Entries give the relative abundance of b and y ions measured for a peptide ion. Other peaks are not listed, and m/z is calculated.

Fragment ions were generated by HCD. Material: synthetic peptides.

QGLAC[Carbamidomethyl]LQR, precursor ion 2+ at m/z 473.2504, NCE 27
175.119[27] y1,
186.087[15] b2,
288.650[13] y4++,
299.171[17] b3,
303.178[32] y2,
324.168[14] y5++,
370.208[17] b4,
380.710[6] y6++,
409.221[1] y7++,
416.262[54] y3,
576.292[100] y4,
643.323[1] b6,
647.329[96] y5,
760.413[29] y6,
771.382[2] b7,
817.435[23] y7

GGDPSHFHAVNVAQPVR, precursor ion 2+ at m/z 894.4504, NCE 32
175.119[40] y1,
230.077[5] b3,
327.130[5] b4,
371.240[60] y3,
414.162[4] b5,
499.299[18] y4,
545.809[7] y10++,
551.221[42] b6,
560.252[4] b11++,
570.336[30] y5,
619.344[3] y11++,
669.404[11] y6,
687.873[16] y12++,
698.289[49] b7,
731.389[5] y13++,
779.916[55] y14++,
783.447[44] y7,
807.395[97] b16++,
835.348[18] b8,
882.516[47] y8,
906.385[14] b9,
953.553[73] y9,
1005.454[11] b10,
1090.612[100] y10,
1119.497[3] b11,
1218.565[5] b12,
1237.680[39] y11,
1289.602[3] b13,
1374.739[3] y12,
1417.661[5] b14,
1461.771[2] y13

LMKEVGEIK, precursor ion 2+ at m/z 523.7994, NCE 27
147.113[23] y1,
245.132[23] b2,
260.197[44] y2,
373.227[4] b3,
389.239[1] y3,
394.205[1] b7++,
401.737[100] y7++,
446.261[16] y4,
467.257[65] y8++,
502.269[12] b4,
545.329[23] y5,
601.338[6] b5,
658.359[1] b6,
674.372[46] y6,
787.402[18] b7,
802.467[79] y7,
900.486[7] b8,
933.507[14] y8

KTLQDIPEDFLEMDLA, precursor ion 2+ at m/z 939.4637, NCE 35
203.139[19] y2,
230.150[3] b2,
318.166[1] y3,
343.234[4] b3,
471.293[10] b4,
520.767[11] b9++,
586.320[28] b5,
594.301[18] b10++,
650.843[4] b11++,
699.404[100] b6,
715.364[3] b12++,
796.456[2] b7,
925.499[8] b8,
1040.526[37] b9,
1187.594[43] b10,
1300.678[13] b11,
1429.721[3] b12

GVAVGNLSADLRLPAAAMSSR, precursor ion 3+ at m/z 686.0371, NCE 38
157.097[61] b2,
175.119[56] y1,
228.134[76] b3,
551.261[11] y5,
586.832[88] y11++,
723.380[39] y14++,
779.922[25] y15++,
790.388[20] y8,
836.944[10] y16++,
865.454[100] y17++,
903.472[14] y9,
914.989[29] y18++,
950.507[22] y19++

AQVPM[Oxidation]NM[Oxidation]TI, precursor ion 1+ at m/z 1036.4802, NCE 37
200.103[100] b2,
233.150[14] y2,
299.171[11] b3,
380.185[12] y3,
494.228[20] y4,
641.263[9] y5,
657.302[27] b6,
738.316[41] y6

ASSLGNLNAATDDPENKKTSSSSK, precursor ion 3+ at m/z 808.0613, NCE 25
147.113[1] y1,
159.076[10] b2,
234.145[1] y2,
246.108[10] b3,
321.177[2] y3,
359.193[7] b4,
408.209[2] y4,
416.214[4] b5,
483.764[2] y9++,
530.257[3] b6,
596.289[3] y6,
596.812[34] y11++,
643.341[7] b7,
654.326[11] y12++,
711.839[3] y13++,
724.384[2] y7,
757.384[4] b8,
762.363[14] y14++,
797.881[29] y15++,
828.421[3] b9,
833.400[25] y16++,
890.421[70] y17++,
946.963[27] y18++,
1003.985[28] y19++,
1032.496[100] y20++,
1089.038[15] y21++,
1115.533[2] b12,
1132.554[15] y22++,
1138.536[2] b23++,
1192.617[8] y11,
1307.644[3] y12

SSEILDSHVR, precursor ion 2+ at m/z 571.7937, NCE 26
175.071[21] b2,
175.119[25] y1,
274.187[10] y2,
304.114[78] b3,
363.698[5] y6++,
411.246[10] y3,
417.198[45] b4,
420.240[28] y7++,
484.762[34] y8++,
498.278[37] y4,
528.278[39] y9++,
530.282[11] b5,
613.305[84] y5,
645.309[8] b6,
726.389[100] y6,
839.473[36] y7,
968.516[12] y8

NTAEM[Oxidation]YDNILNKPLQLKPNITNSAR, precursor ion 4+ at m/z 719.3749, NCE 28
175.119[4] y1,
216.098[100] b2,
287.135[15] b3,
333.188[1] y3,
416.178[11] b4,
436.733[23] y8++,
447.231[2] y4,
484.616[7] y13+++,
500.780[7] y9++,
527.314[4] y14+++,
548.279[9] y5,
557.322[5] y10++,
563.213[4] b5,
565.328[3] y15+++,
603.023[11] y16+++,
621.352[6] y11++,
640.718[5] y17+++,
661.363[5] y6,
668.347[2] b17+++,
678.732[16] y18+++,
717.074[28] y19+++,
726.420[65] y13++,
771.429[43] y20+++,
775.406[5] y7,
776.407[2] b20+++,
790.468[5] y14++,
820.441[55] y21+++,
847.489[22] y15++,
863.455[58] y22+++,
872.458[64] y8,
887.134[90] y23+++,
904.031[22] y16++,
920.816[6] y24+++,
960.573[3] y17++,
1000.553[4] y9,
1017.595[5] y18++,
1068.430[4] b9,
1075.108[5] y19++,
1113.637[2] y10,
1156.640[6] y20++

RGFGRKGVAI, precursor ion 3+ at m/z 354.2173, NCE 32
132.102[100] y1,
203.139[24] y2,
214.130[5] b2,
287.664[15] b5++,
351.712[16] b6++,
361.198[5] b3,
380.222[65] b7++,
418.220[9] b4,
429.756[69] b8++,
465.275[58] b9++,
574.321[13] b5,
702.416[3] b6,
759.437[3] b7,
858.506[2] b8,
904.536[2] y9

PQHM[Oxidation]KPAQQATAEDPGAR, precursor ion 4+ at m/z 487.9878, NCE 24
200.619[73] y4++,
258.132[9] y5++,
303.178[17] y3,
378.522[5] b10+++,
400.230[100] y4,
412.205[11] b11+++,
435.884[3] b12+++,
478.898[4] b13+++,
515.257[19] y5,
531.761[9] b9++,
567.280[24] b10++,
617.803[26] b11++,
644.300[24] y6,
653.322[48] b12++,
715.337[13] y7,
717.843[29] b13++,
775.357[32] b14++,
816.385[5] y8